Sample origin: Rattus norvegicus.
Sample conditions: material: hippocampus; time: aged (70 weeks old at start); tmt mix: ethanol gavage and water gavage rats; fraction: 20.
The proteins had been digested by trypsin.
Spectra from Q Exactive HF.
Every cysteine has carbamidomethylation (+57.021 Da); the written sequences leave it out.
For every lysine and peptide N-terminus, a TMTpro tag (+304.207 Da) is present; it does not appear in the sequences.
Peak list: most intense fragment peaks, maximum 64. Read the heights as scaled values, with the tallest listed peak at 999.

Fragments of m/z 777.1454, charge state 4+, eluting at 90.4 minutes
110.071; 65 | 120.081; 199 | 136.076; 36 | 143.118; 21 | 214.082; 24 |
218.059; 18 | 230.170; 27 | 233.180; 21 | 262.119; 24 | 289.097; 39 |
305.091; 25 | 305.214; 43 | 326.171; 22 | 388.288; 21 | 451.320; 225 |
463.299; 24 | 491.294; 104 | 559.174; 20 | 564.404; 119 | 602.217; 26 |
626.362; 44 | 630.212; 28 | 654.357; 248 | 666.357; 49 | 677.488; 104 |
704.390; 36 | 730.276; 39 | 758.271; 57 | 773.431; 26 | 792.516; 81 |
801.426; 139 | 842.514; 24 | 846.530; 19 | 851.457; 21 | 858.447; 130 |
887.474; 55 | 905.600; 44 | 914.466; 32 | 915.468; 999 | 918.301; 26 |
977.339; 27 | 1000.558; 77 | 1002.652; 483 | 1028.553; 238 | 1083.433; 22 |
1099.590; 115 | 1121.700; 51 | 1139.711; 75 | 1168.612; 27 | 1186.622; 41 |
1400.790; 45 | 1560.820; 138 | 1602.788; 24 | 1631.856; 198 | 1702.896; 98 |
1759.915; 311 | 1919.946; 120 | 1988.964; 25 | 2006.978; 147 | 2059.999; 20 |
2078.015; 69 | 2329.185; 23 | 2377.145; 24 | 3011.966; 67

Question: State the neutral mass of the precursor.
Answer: From (m/z − 1.00728) × 4 we get 3104.552 Da.

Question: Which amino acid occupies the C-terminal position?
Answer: K, lysine.

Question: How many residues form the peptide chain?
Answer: Residues: 22.

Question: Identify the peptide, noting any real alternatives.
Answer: WYFGGLASCGAACCTHPLDLLK
How sure: very high
Not ruled out: none

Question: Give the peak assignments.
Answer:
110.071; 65 imm. H | 120.081; 199 imm. F | 136.076; 36 imm. Y | 143.118; 21 n/a | 214.082; 24 n/a |
218.059; 18 internal CG | 230.170; 27 n/a | 233.180; 21 n/a | 262.119; 24 internal FGG | 289.097; 39 internal CGA |
305.091; 25 internal SCG | 305.214; 43 whole tag | 326.171; 22 internal PLD | 388.288; 21 n/a | 451.320; 225 y1 |
463.299; 24 a1 | 491.294; 104 b1 | 559.174; 20 internal CCTH | 564.404; 119 y2 | 602.217; 26 n/a |
626.362; 44 a2 | 630.212; 28 n/a | 654.357; 248 b2 | 666.357; 49 n/a | 677.488; 104 y3 |
704.390; 36 n/a | 730.276; 39 n/a | 758.271; 57 n/a | 773.431; 26 a3 | 792.516; 81 y4 |
801.426; 139 b3 | 842.514; 24 n/a | 846.530; 19 n/a | 851.457; 21 n/a | 858.447; 130 b4 |
887.474; 55 a5 | 905.600; 44 y5 | 914.466; 32 n/a | 915.468; 999 b5 | 918.301; 26 n/a |
977.339; 27 n/a | 1000.558; 77 a6 | 1002.652; 483 y6 | 1028.553; 238 b6 | 1083.433; 22 n/a |
1099.590; 115 b7 | 1121.700; 51 y7-H2O | 1139.711; 75 y7 | 1168.612; 27 b8-H2O | 1186.622; 41 b8 |
1400.790; 45 y9 | 1560.820; 138 y10 | 1602.788; 24 n/a | 1631.856; 198 y11 | 1702.896; 98 y12 |
1759.915; 311 y13 | 1919.946; 120 y14 | 1988.964; 25 y15-H2O | 2006.978; 147 y15 | 2059.999; 20 y16-H2O |
2078.015; 69 y16 | 2329.185; 23 n/a | 2377.145; 24 n/a | 3011.966; 67 n/a

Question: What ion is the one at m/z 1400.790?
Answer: mz=1400.790; ion=y9; description=the last 9 residues (CTHPLDLLK), charge 1+